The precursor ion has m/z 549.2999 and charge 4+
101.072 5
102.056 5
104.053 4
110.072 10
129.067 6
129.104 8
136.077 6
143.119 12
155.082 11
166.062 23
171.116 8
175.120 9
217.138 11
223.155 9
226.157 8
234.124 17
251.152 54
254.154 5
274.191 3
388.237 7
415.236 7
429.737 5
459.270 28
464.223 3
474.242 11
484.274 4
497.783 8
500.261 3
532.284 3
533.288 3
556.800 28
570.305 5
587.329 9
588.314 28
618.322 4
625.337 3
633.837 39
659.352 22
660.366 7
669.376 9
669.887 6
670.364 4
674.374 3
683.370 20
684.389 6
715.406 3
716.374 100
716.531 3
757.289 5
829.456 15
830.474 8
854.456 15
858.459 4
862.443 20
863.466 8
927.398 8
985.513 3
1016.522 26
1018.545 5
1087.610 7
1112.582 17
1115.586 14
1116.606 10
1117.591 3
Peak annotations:
175.120	y1 +R
274.191	y2 +V
388.237	y3 +N
459.270	y4 +A
588.314	y5 +E
659.352	y6 +A
716.374	y7 +G
829.456	y8 +I
415.236	y8^2
251.152	b2 +IH
533.288	b6
1112.582	b11
556.800	b11^2
633.837	b13^2 +PG
683.370	b14^2 +V
570.305	y5-H2O
484.274	y10-H2O^2
674.374	b14-H2O^2
223.155	a2
101.072	internal GA-CO
129.067	internal GA
143.119	internal IG-CO
155.082	internal PG
171.116	internal IG
254.154	internal PGV
102.056	E immonium
110.072	H immonium
Top candidate: IHPGAGHISLEPGVIGAEANVR - 0.99
Molecular formula: C96H156N30O29
Explained intensity: 60%
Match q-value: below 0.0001
Neutral mass: 2193.170 Da

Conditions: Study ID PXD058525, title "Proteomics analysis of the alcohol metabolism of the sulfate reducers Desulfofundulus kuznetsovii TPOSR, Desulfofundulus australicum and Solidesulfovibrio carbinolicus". Sample conditions: material: cells; genotype: wild type; treatment: electron donor: methanol; dose: 20 mM; medium: sulfate basal medium with cobalt and vitamin B12; time: mid-exponential phase. The protein sample was treated with trypsin for digestion. Precursors were fragmented using HCD; instrument: Orbitrap Exploris 480.